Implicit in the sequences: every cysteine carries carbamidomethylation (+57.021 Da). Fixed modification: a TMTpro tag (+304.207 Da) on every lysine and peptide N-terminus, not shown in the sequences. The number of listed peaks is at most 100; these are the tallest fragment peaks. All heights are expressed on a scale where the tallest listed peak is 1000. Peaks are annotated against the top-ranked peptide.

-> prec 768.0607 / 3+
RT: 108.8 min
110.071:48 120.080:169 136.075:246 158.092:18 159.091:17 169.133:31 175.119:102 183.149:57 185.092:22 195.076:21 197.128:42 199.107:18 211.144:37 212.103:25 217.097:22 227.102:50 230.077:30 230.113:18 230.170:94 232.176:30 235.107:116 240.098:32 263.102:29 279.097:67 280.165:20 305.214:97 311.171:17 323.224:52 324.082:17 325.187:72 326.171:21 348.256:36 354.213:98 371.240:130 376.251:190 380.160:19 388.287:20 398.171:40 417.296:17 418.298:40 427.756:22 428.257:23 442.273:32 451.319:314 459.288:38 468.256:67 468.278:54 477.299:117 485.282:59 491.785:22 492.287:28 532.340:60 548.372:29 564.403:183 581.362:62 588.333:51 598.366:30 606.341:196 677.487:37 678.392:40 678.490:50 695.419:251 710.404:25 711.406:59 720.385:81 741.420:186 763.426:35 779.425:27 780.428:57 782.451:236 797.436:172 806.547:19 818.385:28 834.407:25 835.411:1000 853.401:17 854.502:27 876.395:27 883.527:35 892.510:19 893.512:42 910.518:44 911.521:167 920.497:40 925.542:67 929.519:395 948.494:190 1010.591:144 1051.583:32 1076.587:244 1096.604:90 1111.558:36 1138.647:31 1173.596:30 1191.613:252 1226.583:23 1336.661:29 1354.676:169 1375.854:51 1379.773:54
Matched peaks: y(1)+ +R 175.12 | y(3)+ +PV 371.24 | y(4)+ +N 485.28 | y(5)+ +L 598.37 | y(6)+ +P 695.42 | y(7)+ +S 782.45 | y(8)+ +F 929.52 | y(9)+ +F 1076.59 | y(10)+ +N(+0.98) 1191.61 | y(11)+ +Y 1354.68 | b(1)+ +A 376.25 | b(2)+ +T 477.30 | b(3)+ +E 606.34 | b(4)+ +N 720.39 | b(5)+ +D 835.41 | b(6)+ +I 948.49 | b(7)+ +Y 1111.56 | b(8)+ +N(+0.98) 1226.58 | y(1)-NH3+ 158.09 | y(3)-NH3+ 354.21 | y(4)-NH3+ 468.26 | y(6)-NH3+ 678.39 | y(10)-H2O+ 1173.60 | y(11)-H2O+ 1336.66 | b(2)-H2O+ 459.29 | b(3)-H2O+ 588.33 | b(5)-NH3+ 818.39 | a(1)+ 348.26 | a(6)+ 920.50 | int. PV-CO 169.13 | int. PL-CO 183.15 | int. SP 185.09 | int. PV 197.13 | int. PL 211.14 | int. NP 212.10 | int. FS-H2O 217.10 | int. ND 230.08 | int. FS 235.11 | int. N(+0.98)F 263.10 | int. YN(+0.98) 279.10 | int. NPV 311.17 | int. PLN 325.19 | immonium F 120.08 | immonium Y 136.08 | cleaved tag 305.21
Peptide matches:
1. ATENDIYN(+0.98)FFSPLNPVR	99%
Molecular formula: C99[13C]7H157N23[15N]2O32
Bond coverage: 15 of 16
Residues the ladder does not order: P15-V16

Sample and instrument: The sample derives from Mus musculus. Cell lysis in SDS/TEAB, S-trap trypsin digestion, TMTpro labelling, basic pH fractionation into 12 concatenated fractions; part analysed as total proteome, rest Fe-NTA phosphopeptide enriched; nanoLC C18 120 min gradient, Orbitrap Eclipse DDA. The sample: material: chondrocytes; extract: total protein (unenriched); fraction: 03. Peptides were produced with trypsin as the protease.